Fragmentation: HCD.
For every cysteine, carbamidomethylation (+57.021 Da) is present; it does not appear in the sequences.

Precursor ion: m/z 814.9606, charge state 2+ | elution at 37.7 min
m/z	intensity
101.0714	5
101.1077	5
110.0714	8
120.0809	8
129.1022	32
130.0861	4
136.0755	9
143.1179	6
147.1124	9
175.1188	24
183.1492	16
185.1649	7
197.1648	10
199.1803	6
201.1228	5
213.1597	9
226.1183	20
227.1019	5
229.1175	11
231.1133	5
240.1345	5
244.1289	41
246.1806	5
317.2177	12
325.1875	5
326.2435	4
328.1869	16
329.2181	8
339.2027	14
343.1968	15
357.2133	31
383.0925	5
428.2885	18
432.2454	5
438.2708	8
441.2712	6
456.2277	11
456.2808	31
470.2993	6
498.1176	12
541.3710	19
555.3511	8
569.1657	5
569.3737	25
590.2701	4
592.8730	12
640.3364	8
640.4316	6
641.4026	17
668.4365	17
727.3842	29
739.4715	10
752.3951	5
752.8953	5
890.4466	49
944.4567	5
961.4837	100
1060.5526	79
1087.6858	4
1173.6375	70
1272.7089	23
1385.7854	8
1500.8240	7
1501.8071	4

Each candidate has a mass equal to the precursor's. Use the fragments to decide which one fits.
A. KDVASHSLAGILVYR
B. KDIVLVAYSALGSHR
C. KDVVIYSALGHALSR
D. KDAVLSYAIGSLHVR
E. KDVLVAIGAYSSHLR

KDIVLVAYSALGSHR, choice B. Match counts for b and y ions: 5 for A, 15 for B, 6 for C, 4 for D and 10 for E.

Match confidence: 0.99
What each peak is:
101.1077 a1
110.0714 H immonium
136.0755 Y immonium
175.1188 y1
185.1649 internal IV-CO
201.1228 internal DI-CO
213.1597 internal IV
226.1183 b2-H2O
227.1019 b2-NH3
229.1175 internal DI
244.1289 b2
326.2435 internal IVL
328.1869 internal DIV
329.2181 a3
339.2027 b3-H2O
357.2133 b3
428.2885 a4
438.2708 b4-H2O
441.2712 internal DIVL
456.2277 y4
456.2808 b4
668.4365 b6
727.3842 y7
739.4715 b7
890.4466 y8
944.4567 y9-NH3
961.4837 y9
1060.5526 y10
1173.6375 y11
1272.7089 y12
1385.7854 y13
1500.8240 y14